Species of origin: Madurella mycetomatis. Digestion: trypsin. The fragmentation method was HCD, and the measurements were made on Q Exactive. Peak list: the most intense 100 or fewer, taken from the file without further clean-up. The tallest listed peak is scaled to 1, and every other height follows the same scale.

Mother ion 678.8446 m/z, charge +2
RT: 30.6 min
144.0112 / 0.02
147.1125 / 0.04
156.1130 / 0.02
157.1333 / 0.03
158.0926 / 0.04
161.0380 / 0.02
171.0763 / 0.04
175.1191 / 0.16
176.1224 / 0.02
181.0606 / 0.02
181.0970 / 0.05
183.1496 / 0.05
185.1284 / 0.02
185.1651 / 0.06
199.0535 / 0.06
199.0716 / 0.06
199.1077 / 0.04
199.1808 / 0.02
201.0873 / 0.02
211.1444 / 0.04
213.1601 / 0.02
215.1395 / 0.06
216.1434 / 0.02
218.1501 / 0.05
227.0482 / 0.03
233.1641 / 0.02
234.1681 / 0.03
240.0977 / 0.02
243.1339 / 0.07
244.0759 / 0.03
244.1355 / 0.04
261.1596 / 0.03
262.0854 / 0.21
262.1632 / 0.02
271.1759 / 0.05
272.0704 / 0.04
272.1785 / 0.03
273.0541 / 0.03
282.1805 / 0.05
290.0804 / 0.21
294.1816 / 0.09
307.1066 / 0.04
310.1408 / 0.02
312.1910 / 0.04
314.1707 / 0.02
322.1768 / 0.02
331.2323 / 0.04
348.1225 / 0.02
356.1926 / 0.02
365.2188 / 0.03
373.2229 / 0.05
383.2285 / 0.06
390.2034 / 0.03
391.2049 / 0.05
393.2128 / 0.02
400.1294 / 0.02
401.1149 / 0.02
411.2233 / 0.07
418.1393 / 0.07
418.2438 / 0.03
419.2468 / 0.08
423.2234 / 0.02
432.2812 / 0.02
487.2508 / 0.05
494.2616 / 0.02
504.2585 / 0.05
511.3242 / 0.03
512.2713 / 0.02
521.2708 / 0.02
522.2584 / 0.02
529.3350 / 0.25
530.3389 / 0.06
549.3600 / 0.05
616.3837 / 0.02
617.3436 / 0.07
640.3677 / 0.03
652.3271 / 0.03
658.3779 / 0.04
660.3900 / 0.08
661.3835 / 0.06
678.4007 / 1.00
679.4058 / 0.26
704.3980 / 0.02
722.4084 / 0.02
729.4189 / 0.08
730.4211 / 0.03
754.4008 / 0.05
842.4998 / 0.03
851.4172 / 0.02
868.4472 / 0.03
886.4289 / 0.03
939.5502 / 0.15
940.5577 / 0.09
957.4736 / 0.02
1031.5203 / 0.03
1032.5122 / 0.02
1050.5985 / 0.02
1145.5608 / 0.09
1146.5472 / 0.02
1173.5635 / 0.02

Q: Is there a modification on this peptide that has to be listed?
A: Yes: carbamidomethylation on C1.

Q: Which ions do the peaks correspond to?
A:
147.1125 → y1 +K
218.1501 → y2 +A
331.2323 → y3 +L
432.2812 → y4 +T
529.3350 → y5 +P
658.3779 → y6 +E
729.4189 → y7 +A
842.4998 → y8 +L
939.5502 → y9 +P
290.0804 → b2 +C[+57.0215]E
418.1393 → b3 +Q
511.3242 → y5-H2O
640.3677 → y6-H2O
272.0704 → b2-H2O
400.1294 → b3-H2O
401.1149 → b3-NH3
262.0854 → a2
282.1805 → int PLA
294.1816 → int PTL-H2O
312.1910 → int PTL
314.1707 → int LAE
383.2285 → int PTLA
411.2233 → int PLAE
530.3389 → y5+i
730.4211 → y7+i
940.5577 → y9+i

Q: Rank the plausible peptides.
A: C[+57.0215]EQPLAEPTLAK - confident

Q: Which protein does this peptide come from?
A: CTP synthase (MMYC01_210258, A0A175VNK9), residues 216 to 227.